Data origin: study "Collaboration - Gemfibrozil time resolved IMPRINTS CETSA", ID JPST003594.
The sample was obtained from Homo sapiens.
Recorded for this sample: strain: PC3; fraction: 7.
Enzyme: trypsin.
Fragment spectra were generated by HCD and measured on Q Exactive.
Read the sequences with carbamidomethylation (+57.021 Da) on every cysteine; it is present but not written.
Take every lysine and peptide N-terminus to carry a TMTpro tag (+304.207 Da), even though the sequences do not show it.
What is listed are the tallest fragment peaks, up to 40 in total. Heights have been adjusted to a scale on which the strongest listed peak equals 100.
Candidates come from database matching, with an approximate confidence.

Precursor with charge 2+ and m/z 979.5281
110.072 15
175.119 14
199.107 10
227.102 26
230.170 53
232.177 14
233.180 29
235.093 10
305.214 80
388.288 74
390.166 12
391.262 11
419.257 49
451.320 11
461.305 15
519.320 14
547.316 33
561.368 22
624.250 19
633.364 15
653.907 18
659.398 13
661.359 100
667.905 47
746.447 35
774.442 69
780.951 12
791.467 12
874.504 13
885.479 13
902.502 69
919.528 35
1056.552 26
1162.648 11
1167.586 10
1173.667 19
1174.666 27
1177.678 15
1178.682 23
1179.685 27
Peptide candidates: {"NQNIQKPEYSE": 0.99}
PTMs: only the fixed ones; Theoretical neutral mass: 1957.0402 Da; Explained intensity: 63%; Cleavages seen: 8 of 10; Source protein: Mitochondrial genome maintenance exonuclease 1 (MGME1, Q9BQP7); Location: 334-344
Annotation:
199.107: int. PE-CO
227.102: int. PE
235.093: y2
305.214: cleaved tag
390.166: int. PEY
391.262: a1
419.257: b1
519.320: a2
547.316: b2
561.368: int. QK
624.250: y5
633.364: a3
659.398: b6-NH3++
661.359: b3
667.905: b6++
746.447: a4
774.442: b4
780.951: b8++
874.504: a5
885.479: b5-NH3
902.502: b5
1056.552: y6
1167.586: y7-NH3